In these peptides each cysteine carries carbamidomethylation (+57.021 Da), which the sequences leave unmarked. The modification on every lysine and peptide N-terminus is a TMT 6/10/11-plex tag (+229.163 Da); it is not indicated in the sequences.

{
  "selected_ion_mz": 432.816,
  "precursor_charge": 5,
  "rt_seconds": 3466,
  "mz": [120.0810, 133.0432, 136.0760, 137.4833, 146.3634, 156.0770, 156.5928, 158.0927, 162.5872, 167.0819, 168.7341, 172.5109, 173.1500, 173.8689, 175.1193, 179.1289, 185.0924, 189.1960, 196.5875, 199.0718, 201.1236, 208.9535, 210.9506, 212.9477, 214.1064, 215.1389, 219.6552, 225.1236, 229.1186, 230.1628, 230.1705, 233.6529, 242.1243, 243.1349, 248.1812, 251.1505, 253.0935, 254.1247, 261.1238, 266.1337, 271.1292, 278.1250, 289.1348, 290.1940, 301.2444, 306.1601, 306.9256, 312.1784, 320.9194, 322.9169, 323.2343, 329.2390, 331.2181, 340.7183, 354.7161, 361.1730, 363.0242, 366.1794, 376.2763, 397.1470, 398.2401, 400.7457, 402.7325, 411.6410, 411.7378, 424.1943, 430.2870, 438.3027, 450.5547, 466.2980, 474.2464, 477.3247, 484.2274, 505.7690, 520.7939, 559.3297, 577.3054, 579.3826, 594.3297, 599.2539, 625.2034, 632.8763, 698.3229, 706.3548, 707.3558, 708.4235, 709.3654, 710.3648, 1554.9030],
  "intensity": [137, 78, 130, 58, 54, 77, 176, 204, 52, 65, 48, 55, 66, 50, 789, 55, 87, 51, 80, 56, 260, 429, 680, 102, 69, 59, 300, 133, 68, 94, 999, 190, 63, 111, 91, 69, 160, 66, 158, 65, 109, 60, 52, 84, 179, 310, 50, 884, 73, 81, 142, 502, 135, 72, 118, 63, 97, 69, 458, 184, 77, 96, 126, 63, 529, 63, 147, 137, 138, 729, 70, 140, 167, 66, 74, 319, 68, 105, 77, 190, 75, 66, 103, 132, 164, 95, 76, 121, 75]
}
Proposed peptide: VHLENMGSHDIVDGN[Deamidated]HR
Confidence: 99%
Mods: deamidation on N15
Matched intensity: 47%
Neutral mass: 2159.044 Da
Ion assignments: {"y2++": 156.5928, "y1-NH3+": 158.0927, "y1+": 175.1193, "y3++": 214.1064, "intact tag": 230.1705, "b2++": 233.6529, "b3++": 290.1940, "a1+": 301.2444, "y2+": 312.1784, "b1+": 329.2390, "b4++": 354.7161, "internal HDI": 366.1794, "internal GSHD": 397.1470, "b5-H2O++": 402.7325, "b5++": 411.7378, "a2+": 438.3027, "b10+++": 450.5547, "b2+": 466.2980, "y4+": 484.2274, "b7++": 505.7690, "b3+": 579.3826, "y5+": 599.2539, "y6+": 698.3229, "b4+": 708.4235}

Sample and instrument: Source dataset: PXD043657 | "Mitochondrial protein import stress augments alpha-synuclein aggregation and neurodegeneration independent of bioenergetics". Organism of origin: Mus musculus. The sample: material: spinal cord, Triton X-100 insoluble fraction; extract: 0.5% Triton X-100 insoluble fraction. Digested with trypsin. The instrument used was Orbitrap Fusion Lumos.